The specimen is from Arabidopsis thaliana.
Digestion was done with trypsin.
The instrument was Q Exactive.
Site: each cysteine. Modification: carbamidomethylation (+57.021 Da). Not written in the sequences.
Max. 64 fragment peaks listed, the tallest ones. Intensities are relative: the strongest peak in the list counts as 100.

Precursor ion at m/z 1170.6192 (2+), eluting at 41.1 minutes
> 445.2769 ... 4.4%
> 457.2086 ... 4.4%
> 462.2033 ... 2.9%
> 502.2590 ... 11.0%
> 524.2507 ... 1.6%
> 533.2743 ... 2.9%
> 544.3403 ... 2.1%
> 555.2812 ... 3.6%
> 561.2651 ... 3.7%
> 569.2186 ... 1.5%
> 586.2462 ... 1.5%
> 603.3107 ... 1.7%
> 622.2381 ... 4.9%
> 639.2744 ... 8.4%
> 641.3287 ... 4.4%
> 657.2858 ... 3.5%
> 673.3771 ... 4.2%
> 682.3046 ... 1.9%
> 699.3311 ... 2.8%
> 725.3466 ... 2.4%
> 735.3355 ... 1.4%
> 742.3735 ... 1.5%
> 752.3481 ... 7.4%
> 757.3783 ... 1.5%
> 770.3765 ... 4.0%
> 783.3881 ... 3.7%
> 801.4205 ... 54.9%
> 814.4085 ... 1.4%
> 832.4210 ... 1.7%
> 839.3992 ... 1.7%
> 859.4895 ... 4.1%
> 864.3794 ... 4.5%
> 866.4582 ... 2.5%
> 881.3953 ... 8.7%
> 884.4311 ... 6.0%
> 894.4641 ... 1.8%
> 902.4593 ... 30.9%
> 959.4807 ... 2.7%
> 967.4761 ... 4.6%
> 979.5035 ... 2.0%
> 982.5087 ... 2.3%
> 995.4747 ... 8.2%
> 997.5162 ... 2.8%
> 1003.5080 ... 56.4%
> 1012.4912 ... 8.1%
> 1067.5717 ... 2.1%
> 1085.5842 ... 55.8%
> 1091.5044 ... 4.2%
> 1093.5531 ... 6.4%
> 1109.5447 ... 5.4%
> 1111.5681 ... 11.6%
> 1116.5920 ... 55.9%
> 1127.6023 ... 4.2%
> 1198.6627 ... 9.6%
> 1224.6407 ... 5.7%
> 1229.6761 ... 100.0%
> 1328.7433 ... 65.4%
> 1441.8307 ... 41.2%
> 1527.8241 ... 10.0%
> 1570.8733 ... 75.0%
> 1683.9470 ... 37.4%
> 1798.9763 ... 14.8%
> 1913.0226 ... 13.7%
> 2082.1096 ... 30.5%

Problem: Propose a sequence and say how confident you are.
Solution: EALNNDIELVLLTTPTTPTER
Assignment confidence: 99%

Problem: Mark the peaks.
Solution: int. LNND (457.2086), y4 (502.2590), b5-H2O (524.2507), y5 (603.3107), b6-H2O (639.2744), b6 (657.2858), a7 (742.3735), b7 (770.3765), y7 (801.4205), b8-H2O (881.3953), y8 (902.4593), b9-NH3 (995.4747), y9 (1003.5080), b9 (1012.4912), b10-H2O (1093.5531), b10 (1111.5681), y10 (1116.5920), b11 (1224.6407), y11 (1229.6761), y12 (1328.7433), y13 (1441.8307), y14 (1570.8733), y15 (1683.9470), y16 (1798.9763), y17 (1913.0226)

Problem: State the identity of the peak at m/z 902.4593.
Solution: m/z 902.4593 corresponds to y8, i.e. the last 8 residues (TPTTPTER), charge 1+.